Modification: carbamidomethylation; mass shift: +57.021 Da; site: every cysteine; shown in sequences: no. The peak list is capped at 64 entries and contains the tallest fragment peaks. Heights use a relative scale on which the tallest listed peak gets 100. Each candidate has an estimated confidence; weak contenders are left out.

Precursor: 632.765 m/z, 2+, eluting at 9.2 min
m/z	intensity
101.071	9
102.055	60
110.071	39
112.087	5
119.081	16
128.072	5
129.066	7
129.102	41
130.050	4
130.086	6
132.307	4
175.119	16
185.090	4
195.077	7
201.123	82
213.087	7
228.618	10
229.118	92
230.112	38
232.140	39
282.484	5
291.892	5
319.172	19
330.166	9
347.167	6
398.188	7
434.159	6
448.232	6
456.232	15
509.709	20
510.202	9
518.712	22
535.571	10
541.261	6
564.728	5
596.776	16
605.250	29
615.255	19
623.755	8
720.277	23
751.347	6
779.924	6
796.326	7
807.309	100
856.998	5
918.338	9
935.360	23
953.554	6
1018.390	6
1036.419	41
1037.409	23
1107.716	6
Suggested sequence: VETQSDEEN[Deamidated]GR [90%]
Modifications: deamidation on N9
Theoretical neutral mass: 1263.5215 Da
Cleavages seen: 8 of 10
From protein: DNA-binding protein Ikaros (IKZF1, Q13422)
Observed mass: 1263.515 Da
Stretches of unproven order: V1-E2
Annotation: {"Q immonium": 101.071, "E immonium": 102.055, "R-NH3 immonium": 112.087, "y1+": 175.119, "a2+": 201.123, "b2+": 229.118, "internal-TQ": 230.112, "y2+": 232.140, "b3+": 330.166, "y3+": 347.167, "y9-H2O++": 509.709, "y9-NH3++": 510.202, "y9++": 518.712, "y5+": 605.250, "y6+": 720.277, "y7+": 807.309, "y8-NH3+": 918.338, "y8+": 935.360, "y9+": 1036.419}

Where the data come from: The sample comes from Homo sapiens. Experimental condition: strain: K562; treatment: none (nuclear proteome); extract: nuclear extract, FASP digest; method: label-free, SAX fractionation; fraction: SAX pH 3. Peptides were produced with trypsin as the protease. How were the ions fragmented? By HCD.